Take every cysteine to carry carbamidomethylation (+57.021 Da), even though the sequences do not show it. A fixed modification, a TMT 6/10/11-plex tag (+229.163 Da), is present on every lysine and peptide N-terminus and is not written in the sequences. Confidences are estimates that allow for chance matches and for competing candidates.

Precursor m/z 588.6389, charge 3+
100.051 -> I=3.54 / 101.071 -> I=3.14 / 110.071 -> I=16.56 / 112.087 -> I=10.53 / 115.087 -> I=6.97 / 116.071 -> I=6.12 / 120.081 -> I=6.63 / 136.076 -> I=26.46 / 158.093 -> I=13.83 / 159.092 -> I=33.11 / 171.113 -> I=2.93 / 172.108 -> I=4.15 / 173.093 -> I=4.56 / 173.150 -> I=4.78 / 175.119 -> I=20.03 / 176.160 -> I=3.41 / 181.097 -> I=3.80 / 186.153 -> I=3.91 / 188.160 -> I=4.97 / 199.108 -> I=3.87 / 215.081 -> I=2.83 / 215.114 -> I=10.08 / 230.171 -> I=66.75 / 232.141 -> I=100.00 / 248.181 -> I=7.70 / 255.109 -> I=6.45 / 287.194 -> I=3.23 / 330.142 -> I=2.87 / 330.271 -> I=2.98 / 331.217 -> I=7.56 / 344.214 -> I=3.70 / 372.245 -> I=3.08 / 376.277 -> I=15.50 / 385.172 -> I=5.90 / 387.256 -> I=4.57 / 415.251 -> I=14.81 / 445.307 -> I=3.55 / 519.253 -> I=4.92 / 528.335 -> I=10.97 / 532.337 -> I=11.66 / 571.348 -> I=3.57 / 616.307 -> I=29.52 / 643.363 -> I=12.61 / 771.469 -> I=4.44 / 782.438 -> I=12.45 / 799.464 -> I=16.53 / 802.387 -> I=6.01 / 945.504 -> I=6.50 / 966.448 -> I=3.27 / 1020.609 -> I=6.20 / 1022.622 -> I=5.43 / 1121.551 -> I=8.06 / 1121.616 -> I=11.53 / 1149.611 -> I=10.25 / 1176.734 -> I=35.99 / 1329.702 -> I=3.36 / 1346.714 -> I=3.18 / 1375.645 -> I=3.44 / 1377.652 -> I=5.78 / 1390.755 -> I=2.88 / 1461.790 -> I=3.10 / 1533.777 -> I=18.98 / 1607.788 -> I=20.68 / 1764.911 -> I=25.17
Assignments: y(1) at 175.119, y(2) at 232.141, y(5) at 519.253, y(6) at 616.307, y(7) at 802.387, y(9) at 1121.551, b(1) at 287.194, b(2) at 344.214, b(3) at 415.251, b(4) at 528.335, b(5) at 643.363, b(6) at 799.464, b(10) at 1346.714, y(1)-NH3 at 158.093, y(2)-NH3 at 215.114, y(3)-NH3 at 330.142, b(6)-NH3 at 782.438, b(7)-NH3 at 945.504, a(3) at 387.256, a(6) at 771.469, internal PT-CO at 171.113, internal TA at 173.093, internal PT-H2O at 181.097, internal PT at 199.108, internal PTAD at 385.172, imm(R-NH3) at 112.087, imm(Y) at 136.076, imm(W) at 159.092, cleaved tag at 230.171
Likeliest peptide: GGAIDRYWPTADGR [high, 99%]
Chemical formula: C75[13C]4H119N22[15N]O23
Calculated monoisotopic mass: 1762.8954 Da
Error: -0.3 ppm
Intensity explained: 61%
Species: Homo sapiens
Order taken from the database: A11-D12

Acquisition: Sampled organism(s): Homo sapiens. Experimental condition: strain: iPSC line with NKX2-1 GFP and SFTPC tdTomato reporters; material: iPSC-derived alveolar epithelial type 2 cells; genotype: doxycycline-inducible KRAS G12D in AAVS1; extract: whole proteome; tmt mix: doxycycline vs vehicle. Enzyme: trypsin. The mass spectrometer used for acquisition was Q Exactive HF-X. The peak lists were processed by MaxQuant, which moves fragments of known charge to their 1+ m/z.